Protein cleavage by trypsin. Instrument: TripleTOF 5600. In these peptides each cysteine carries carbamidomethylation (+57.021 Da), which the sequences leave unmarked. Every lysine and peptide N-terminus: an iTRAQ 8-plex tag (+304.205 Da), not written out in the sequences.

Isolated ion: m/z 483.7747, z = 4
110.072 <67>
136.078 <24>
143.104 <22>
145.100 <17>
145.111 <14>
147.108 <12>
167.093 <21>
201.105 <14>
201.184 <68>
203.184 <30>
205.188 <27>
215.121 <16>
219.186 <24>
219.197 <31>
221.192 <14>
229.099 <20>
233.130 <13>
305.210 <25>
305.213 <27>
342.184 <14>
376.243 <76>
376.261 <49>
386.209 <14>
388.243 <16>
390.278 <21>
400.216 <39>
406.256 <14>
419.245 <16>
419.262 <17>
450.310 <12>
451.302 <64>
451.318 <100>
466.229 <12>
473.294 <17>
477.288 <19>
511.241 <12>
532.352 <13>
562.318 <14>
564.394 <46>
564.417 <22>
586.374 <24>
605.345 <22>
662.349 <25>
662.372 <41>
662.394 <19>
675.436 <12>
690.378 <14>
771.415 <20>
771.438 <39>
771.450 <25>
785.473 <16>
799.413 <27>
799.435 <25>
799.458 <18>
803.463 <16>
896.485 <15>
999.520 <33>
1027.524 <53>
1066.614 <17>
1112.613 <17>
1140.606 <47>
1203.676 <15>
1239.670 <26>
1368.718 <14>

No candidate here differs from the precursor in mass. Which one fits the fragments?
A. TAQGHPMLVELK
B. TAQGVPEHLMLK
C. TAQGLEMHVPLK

(A)
Matched b and y ions stand at 13 for A, 8 for B and 7 for C.

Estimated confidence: 0.99
Peak annotations:
- y1+, 451.318
- y2+, 564.394
- b1+, 406.256
- b2+, 477.288
- b3+, 605.345
- b4+, 662.372
- b5+, 799.435
- b5++, 400.216
- b6+, 896.485
- b7+, 1027.524
- b8+, 1140.606
- b9+, 1239.670
- b10+, 1368.718
- y3-H2O+, 675.436
- y4-NH3++, 388.243
- a5+, 771.438
- a7+, 999.520
- a8+, 1112.613
- internal-PML, 342.184
- immonium H, 110.072
- whole tag, 305.210